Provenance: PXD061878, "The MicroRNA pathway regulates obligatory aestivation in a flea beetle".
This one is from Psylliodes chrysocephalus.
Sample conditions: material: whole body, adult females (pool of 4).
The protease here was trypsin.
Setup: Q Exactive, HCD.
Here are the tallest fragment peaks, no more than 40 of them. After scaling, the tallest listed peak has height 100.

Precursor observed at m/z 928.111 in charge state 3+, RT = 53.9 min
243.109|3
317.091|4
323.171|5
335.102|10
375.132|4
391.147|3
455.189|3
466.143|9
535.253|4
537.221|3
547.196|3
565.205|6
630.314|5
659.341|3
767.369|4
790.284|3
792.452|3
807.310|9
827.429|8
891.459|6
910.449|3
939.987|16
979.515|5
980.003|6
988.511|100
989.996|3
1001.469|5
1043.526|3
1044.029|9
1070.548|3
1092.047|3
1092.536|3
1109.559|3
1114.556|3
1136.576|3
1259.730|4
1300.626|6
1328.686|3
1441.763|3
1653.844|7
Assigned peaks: [(243.109, "int(NQ)"), (317.091, "b3-H2O"), (323.171, "int(QPP)"), (335.102, "b3"), (391.147, "int(C(cam)MV)"), (466.143, "b4"), (535.253, "int(PPGAPD)"), (547.196, "b5-H2O"), (565.205, "b5"), (630.314, "y6"), (767.369, "y7"), (790.284, "b7-NH3"), (807.310, "b7"), (827.429, "y15++"), (891.459, "y17++"), (939.987, "y18++"), (979.515, "y19-H2O++"), (980.003, "y19-NH3++"), (988.511, "y19++"), (1001.469, "y9"), (1043.526, "y20-H2O++"), (1044.029, "y20-NH3++"), (1109.559, "y21++"), (1114.556, "y10"), (1328.686, "y12"), (1441.763, "y13"), (1653.844, "y15")]
Ranking:
* SSC(cam)MVNQPPGAPDLTLLSFHGGFHGR (firm, 99%)
PTMs: carbamidomethylation on C3; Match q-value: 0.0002; Protein: (S)-3-amino-2-methylpropionate transaminase (PSYICH_LOCUS11877, A0A9P0D638); Location: 185-210; Precursor neutral mass: 2781.311 Da; Residues the ladder does not order: S1-C3, N6-Q7, G10-A11, P12-D13, T15-L16, S18-F19, G21-R26